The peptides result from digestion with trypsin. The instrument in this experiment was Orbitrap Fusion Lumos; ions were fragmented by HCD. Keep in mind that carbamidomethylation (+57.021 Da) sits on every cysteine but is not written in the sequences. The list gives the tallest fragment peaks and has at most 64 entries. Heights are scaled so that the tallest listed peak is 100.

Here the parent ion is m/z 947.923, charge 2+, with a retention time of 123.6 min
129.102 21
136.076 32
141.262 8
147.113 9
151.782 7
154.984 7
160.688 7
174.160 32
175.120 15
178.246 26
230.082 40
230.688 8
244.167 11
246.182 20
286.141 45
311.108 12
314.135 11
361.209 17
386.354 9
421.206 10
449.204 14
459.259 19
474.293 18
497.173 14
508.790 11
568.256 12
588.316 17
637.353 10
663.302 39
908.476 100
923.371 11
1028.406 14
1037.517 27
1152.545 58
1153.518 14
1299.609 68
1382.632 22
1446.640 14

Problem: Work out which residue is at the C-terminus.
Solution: Lysine [K].

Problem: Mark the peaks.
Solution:
mz,ion
908.476,y8
1299.609,y11
1152.545,y10
286.141,b3
663.302,int PSSYLD
136.076,immonium Y
1037.517,y9
129.102,y1-H2O
246.182,y2
474.293,y4
361.209,y3
449.204,b4
1446.640,y12
311.108,int YM[+15.9949]
568.256,y10-NH3^2
314.135,int EPS
637.353,y5
421.206,a4
147.113,y1

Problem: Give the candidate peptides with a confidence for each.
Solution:
- ADVYM[+15.9949]FDEPSSYLDVK, 0.99

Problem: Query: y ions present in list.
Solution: y1, y2, y3, y4, y5, y8, y9, y10, y11 and y12.